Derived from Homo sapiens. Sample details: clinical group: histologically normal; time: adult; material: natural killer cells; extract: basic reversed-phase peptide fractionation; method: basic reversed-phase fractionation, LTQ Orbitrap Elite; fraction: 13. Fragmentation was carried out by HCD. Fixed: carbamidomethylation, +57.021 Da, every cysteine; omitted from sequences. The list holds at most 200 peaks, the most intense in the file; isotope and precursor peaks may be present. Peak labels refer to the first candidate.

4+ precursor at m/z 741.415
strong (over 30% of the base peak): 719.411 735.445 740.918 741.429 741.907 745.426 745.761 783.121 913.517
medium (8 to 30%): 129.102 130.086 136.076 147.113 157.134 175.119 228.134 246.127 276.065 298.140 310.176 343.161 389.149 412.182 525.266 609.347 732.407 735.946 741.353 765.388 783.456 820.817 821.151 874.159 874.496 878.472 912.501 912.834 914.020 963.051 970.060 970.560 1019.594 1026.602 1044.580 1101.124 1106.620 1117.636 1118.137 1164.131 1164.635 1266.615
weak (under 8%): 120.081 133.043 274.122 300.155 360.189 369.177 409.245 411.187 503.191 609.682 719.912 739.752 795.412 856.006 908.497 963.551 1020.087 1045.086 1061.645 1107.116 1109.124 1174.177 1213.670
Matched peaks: 129.102 -> y1-H2O, 130.086 -> y1-NH3, 133.043 -> imm. C(cam), 136.076 -> imm. Y, 147.113 -> y1, 228.134 -> b2, 246.127 -> int(CI-CO), 274.122 -> int(CI), 276.065 -> int(DC), 310.176 -> y2, 343.161 -> b3, 389.149 -> int(LDC), 409.245 -> y3, 503.191 -> b4, 735.445 -> y12++, 735.946 -> y12++ 13C, 745.426 -> y19+++, 745.761 -> y19+++ 13C, 783.121 -> y20+++, 783.456 -> y20+++ 13C, 820.817 -> y21+++, 821.151 -> y21+++ 13C, 874.159 -> y22+++, 874.496 -> y22+++ 13C, 912.501 -> y23+++, 912.834 -> y23+++ 13C, 970.060 -> y16++, 970.560 -> y16++ 13C, 1109.124 -> y19-NH3++, 1117.636 -> y19++, 1118.137 -> y19++ 13C, 1174.177 -> y20++
Peptide call: [Carbamyl]-ALDCILPPTRPTDKPLRLPLQDVYK (prob. 0.90)
Modified residues: carbamylation on the N-terminus | Calculated monoisotopic mass: 2961.6110 Da | Matched intensity: 53% | Bonds covered: 10 of 24 | Order not fixed by the main ion series: A1-L2, P7-T9, R10-D13, K14-D22